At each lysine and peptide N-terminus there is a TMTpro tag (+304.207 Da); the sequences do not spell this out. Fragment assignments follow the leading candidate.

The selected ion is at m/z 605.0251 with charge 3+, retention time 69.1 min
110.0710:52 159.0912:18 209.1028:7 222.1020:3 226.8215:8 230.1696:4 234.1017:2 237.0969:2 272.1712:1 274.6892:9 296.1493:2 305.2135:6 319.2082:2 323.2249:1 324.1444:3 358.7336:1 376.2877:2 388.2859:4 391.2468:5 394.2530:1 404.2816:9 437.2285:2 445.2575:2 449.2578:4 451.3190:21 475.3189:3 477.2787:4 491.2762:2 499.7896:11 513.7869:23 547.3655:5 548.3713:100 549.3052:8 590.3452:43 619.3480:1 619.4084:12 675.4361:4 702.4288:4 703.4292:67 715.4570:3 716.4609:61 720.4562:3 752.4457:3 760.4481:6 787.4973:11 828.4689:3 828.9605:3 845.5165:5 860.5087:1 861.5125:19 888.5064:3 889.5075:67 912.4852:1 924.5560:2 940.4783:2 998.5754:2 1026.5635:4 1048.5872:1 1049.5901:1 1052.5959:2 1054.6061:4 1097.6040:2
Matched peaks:
  110.0710 imm. H
  159.0912 imm. W
  209.1028 HA internal
  274.6892 y2++
  296.1493 WH-CO internal
  305.2135 intact tag
  324.1444 WH internal
  358.7336 y4++
  376.2877 a1
  394.2530 y5++
  404.2816 b1
  437.2285 LWH internal
  451.3190 y1
  475.3189 b2
  513.7869 b6++
  548.3713 y2
  549.3052 b7++
  590.3452 b3
  619.4084 y3
  675.4361 a4
  703.4292 b4
  716.4609 y4
  787.4973 y5
  861.5125 a5
  889.5075 b5
  924.5560 y6
  998.5754 a6
  1026.5635 b6
  1097.6040 b7
Interpretation: VADLWHAPAPK
Confidence in the match: 99%
Runners-up: none close
Chemical formula: C73[13C]14H135N17[15N]4O20
Monoisotopic mass: 1812.0543 Da
Precursor mass error: -0.5 ppm
Backbone bonds with an ion: 10 of 10
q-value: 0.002

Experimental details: Proteins were proteolysed with trypsin. Instrument used: Orbitrap Fusion Lumos.